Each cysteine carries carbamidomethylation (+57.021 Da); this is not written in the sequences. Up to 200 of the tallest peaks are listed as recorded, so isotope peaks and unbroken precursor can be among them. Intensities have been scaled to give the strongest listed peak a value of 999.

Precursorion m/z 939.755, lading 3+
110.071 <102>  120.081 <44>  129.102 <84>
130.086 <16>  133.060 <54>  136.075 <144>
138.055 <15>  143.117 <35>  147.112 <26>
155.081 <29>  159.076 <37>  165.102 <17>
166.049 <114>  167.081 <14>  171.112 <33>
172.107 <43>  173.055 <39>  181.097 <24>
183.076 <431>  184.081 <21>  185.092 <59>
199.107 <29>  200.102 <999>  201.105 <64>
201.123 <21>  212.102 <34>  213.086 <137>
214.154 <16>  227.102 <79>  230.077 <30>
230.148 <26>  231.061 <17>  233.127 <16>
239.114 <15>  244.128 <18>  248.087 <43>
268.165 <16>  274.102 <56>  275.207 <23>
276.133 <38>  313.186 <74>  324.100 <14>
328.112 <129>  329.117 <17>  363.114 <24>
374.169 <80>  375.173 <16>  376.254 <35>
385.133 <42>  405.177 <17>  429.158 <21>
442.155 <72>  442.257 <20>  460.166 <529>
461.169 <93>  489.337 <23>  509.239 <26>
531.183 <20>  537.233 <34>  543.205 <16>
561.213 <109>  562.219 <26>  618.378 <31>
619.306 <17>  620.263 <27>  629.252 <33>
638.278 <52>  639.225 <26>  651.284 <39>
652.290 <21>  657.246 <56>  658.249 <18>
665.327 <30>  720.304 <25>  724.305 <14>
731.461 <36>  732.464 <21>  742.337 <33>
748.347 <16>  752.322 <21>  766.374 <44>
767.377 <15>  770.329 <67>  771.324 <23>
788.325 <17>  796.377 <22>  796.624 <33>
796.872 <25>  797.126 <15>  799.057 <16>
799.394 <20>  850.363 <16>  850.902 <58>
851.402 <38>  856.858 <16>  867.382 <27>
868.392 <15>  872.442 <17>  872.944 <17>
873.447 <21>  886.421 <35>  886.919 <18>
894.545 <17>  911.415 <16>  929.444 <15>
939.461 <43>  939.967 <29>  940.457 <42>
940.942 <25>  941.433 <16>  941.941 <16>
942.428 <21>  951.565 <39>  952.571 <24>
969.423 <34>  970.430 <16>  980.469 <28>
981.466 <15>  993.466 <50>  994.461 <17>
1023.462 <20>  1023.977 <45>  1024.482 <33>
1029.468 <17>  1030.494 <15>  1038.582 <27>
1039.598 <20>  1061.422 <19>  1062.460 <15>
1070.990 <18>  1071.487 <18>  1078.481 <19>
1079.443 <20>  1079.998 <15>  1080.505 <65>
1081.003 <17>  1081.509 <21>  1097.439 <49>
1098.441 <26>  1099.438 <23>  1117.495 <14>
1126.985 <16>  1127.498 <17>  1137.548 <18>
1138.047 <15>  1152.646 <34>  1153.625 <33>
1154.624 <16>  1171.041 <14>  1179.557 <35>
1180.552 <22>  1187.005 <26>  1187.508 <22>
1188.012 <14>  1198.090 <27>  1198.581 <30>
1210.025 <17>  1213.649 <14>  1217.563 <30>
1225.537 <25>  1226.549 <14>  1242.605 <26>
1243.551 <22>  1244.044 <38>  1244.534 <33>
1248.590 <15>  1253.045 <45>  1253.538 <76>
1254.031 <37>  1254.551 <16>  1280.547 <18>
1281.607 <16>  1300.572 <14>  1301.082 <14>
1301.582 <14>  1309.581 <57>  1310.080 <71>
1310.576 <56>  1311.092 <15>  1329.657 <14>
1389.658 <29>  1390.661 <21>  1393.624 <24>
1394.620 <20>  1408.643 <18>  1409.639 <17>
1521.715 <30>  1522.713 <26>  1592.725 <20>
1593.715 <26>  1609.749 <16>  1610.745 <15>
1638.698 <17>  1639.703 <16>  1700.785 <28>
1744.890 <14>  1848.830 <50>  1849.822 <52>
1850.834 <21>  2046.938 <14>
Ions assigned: 133.060: y2 +GG; 248.087: y3 +D; 363.114: y4 +D; 460.166: y5 +P; 561.213: y6 +T; 1097.439: y10; 1225.537: y11 +K; 1638.698: y14 +SYY; 1848.830: y16 +PI; 1253.045: y22^2; 1309.581: y23^2 +I; 200.102: b2 +AQ; 313.186: b3 +I; 969.423: b9; 1179.557: b11 +PI; 1592.725: b14 +SYY; 796.872: b14^2; 230.077: y3-H2O; 442.155: y5-H2O; 543.205: y6-H2O; 1079.443: y10-H2O; 867.382: y15-H2O^2; 1244.044: y22-H2O^2; 1300.572: y23-H2O^2; 183.076: b2-NH3; 1248.590: b12-H2O; 1171.041: b20-NH3^2; 172.107: a2; 941.433: a9; 171.112: int. TP-CO; 173.055: int. DG; 181.097: int. TP-H2O; 185.092: int. PD-CO; 199.107: int. TP; 201.123: int. IS; 213.086: int. PD; 227.102: int. PE; 231.061: int. DD; 239.114: int. TH; 328.112: int. PDD; 374.169: int. PEF; 385.133: int. PDDG; 429.158: int. TPDD; 509.239: int. FYTP; 537.233: int. PEFY; 638.278: int. PEFYT; 110.071: immonium H; 120.081: immonium F; 136.075: immonium Y; 184.081: b2-NH3+i; 201.105: b2+i; 329.117: int. PDD+i; 375.173: int. PEF+i; 461.169: y5+i; 562.219: y6+i; 970.430: b9+i; 1098.441: y10+i; 1099.438: y10+2i; 1180.552: b11+i; 1226.549: y11+i; 1253.538: y22^2+i; 1254.031: y22^2+2i; 1301.082: y23-H2O^2+i; 1301.582: y23-H2O^2+2i; 1310.080: y23^2+i; 1310.576: y23^2+2i; 1593.715: b14+i; 1639.703: y14+i; 1849.822: y16+i; 1850.834: y16+2i
Matches:
  AQISDDTTHPISYYKPEFYTPDDGG: 0.99
PTMs: none
Molecular formula: C126H177N29O45
Matched intensity: 59%
Source protein: Glutathione hydrolase 1 proenzyme (GGT1, P19440)
Residues: 356-380
Precursor neutral mass: 2816.243 Da

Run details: Taxonomy: Homo sapiens. Experimental condition: material: urine; clinical group: healthy; extract: protein fraction (ultrafiltration retentate, digested); fraction: fraction 6; method: LC-MS/MS, Q Exactive. For these spectra the fragmentation method was HCD.